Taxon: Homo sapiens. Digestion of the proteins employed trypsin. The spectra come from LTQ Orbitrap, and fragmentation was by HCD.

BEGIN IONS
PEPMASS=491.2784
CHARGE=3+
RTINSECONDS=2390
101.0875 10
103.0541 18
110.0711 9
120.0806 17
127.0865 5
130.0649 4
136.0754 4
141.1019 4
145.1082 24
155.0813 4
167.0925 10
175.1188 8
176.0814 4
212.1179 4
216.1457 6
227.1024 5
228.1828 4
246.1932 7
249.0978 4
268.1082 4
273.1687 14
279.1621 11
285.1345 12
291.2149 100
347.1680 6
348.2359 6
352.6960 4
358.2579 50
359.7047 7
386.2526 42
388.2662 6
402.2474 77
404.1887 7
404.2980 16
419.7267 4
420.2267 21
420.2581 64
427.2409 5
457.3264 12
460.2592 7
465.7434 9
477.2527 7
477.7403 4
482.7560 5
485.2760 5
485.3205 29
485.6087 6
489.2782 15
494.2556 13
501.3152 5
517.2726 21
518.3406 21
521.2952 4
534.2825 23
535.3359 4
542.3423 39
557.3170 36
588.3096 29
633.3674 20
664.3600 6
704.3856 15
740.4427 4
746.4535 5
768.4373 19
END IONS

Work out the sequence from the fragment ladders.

The precursor m/z of 491.2784 at charge 3+ translates to a neutral mass of 1470.813 Da.

We read the y series from the C-terminus, starting from water plus a proton (19.018):
y1 291.2149: +272.1971 = K(+144.10)
y2 420.2581: +129.0432 = E
y3 557.3170: +137.0589 = H
y4 704.3856: +147.0686 = F
End of the y ladder to MH+: 767.44 = a gap of unknown composition

Series: b; read from: N-terminus; start: a proton (1.007):
b1 216.1457: +215.1384 = A with the terminal +144.10
b2 273.1687: +57.0230 = G
b3 386.2526: +113.0839 = L/I
b4 485.3205: +99.0679 = V
b5 542.3423: +57.0218 = G
b7 768.4373: +226.0950 = a gap, perhaps E + P

Result: (itraq4)-AGLVG[226.0950 Da]FHEK(itraq4), incomplete where a mass is shown. Mass does not tell L from I, so L stands for either.

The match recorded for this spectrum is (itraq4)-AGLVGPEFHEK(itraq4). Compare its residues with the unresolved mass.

226.0950 = PE (calculated 226.095)
Calculated mass 1470.807 Da; observed 1470.813 Da.

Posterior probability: 99%
Marked peaks: {"imm(H)": 110.0711, "imm(F)": 120.0806, "internal GP-CO": 127.0865, "tag ion": 145.1082, "internal GP": 155.0813, "b1": 216.1457, "internal PE": 227.1024, "b2": 273.1687, "y3(2+)": 279.1621, "internal FH": 285.1345, "y1": 291.2149, "y4(2+)": 352.6960, "a3": 358.2579, "b3": 386.2526, "y2-H2O": 402.2474, "y2": 420.2581, "a4": 457.3264, "y6(2+)": 465.7434, "p-H2O(3+)": 485.2760, "b4": 485.3205, "p-H2O(3+)+i": 485.6087, "y7(2+)": 494.2556, "b5": 542.3423, "y3": 557.3170, "y4": 704.3856, "a7": 740.4427, "b7": 768.4373}